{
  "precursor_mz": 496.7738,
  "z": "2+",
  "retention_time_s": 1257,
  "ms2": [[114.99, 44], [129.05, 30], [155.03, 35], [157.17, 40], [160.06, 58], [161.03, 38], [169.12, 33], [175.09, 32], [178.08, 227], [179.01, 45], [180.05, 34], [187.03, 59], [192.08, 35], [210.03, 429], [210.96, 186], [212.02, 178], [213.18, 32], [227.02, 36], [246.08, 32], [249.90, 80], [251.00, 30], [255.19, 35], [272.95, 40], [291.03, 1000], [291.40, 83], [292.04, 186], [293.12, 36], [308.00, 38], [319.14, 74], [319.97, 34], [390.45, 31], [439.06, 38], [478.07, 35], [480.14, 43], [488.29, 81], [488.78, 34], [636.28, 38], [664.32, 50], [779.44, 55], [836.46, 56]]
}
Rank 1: RGPAGPQGPR
Confidence: very high
Modifications: none
Monoisotopic mass: 991.5312 Da
Error: +1.9 ppm
Backbone bonds with an ion: 4 of 9
Observed mass: 991.533 Da
Termini: one end was not made by the enzyme
Order not shown by the fragments: P3-Q7, G8-P9
Fragment annotation: {"y1": 175.09, "y8": 779.44, "y8^2": 390.45, "y9": 836.46, "b7": 664.32, "y1-18": 157.17, "y2-17": 255.19, "a1": 129.05}

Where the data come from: Enzyme: trypsin. The peptide ions were fragmented by HCD. Fragment masses are of low resolution, good to about 0.5 m/z.